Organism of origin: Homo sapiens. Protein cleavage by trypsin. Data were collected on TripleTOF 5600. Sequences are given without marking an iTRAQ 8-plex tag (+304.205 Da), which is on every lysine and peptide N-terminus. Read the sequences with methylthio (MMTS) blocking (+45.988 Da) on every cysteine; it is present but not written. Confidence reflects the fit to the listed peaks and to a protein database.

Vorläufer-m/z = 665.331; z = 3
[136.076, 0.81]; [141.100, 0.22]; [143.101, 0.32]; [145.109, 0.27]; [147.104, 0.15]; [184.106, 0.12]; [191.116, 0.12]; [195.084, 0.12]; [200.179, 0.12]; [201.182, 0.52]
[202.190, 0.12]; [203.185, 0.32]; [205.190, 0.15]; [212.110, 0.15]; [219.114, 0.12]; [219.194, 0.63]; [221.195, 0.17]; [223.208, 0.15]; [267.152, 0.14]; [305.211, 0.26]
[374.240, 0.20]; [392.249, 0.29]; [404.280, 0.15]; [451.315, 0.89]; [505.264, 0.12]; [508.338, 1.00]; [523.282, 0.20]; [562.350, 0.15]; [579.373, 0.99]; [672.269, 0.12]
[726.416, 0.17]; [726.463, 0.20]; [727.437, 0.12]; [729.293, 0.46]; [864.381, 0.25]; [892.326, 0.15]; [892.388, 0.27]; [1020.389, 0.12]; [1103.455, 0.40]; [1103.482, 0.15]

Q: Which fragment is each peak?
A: 451.315: y1 | 508.338: y2 | 579.373: y3 | 392.249: b1 | 523.282: b2 | 672.269: b3 | 729.293: b4 | 562.350: y3-NH3 | 505.264: b2-H2O | 1103.455: b7-H2O | 136.076: imm(Y) | 305.211: intact tag

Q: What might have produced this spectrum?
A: SMCGYQTFFAGK - 99%